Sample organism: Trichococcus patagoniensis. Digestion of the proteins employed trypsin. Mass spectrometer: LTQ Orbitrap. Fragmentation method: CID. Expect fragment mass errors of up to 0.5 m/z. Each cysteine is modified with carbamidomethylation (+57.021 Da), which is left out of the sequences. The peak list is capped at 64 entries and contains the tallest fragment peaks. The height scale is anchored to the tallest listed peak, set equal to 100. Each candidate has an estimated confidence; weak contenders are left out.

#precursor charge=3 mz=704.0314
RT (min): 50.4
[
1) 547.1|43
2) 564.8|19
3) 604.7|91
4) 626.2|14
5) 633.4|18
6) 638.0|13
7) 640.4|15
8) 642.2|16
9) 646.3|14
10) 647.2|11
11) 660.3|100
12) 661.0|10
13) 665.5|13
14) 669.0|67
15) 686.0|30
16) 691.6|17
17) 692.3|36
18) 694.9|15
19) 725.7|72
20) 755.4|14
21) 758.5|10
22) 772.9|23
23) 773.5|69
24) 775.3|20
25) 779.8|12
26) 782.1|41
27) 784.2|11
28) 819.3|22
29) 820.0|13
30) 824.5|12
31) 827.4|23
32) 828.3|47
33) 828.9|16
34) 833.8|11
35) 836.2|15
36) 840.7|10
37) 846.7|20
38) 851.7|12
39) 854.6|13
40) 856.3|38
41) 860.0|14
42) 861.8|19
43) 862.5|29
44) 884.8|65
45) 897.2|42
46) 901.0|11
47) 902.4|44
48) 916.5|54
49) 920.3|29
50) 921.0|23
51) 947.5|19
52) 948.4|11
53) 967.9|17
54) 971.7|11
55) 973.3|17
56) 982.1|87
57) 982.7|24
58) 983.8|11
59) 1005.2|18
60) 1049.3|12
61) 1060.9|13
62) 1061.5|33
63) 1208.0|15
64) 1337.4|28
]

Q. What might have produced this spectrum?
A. APTFDQLSSNFEILETGIK
Posterior probability: 0.99

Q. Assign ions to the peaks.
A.
547.1 → y5
604.7 → b11^2+
626.2 → y11^2+
642.2 → y6-18 or b6-18
660.3 → y6
669.0 → b12^2+ or y12^2+
725.7 → b13^2+ or y13^2+
755.4 → y7-18 or b7-18
773.5 → y7 or b14-18^2+
782.1 → b14^2+
846.7 → b15^2+
897.2 → b16^2+
902.4 → y8
921.0 → y16^2+
947.5 → b9
948.4 → b9 M+1
971.7 → y17^2+
982.7 → b18^2+
1049.3 → y9
1061.5 → b10
1337.4 → b12 or y12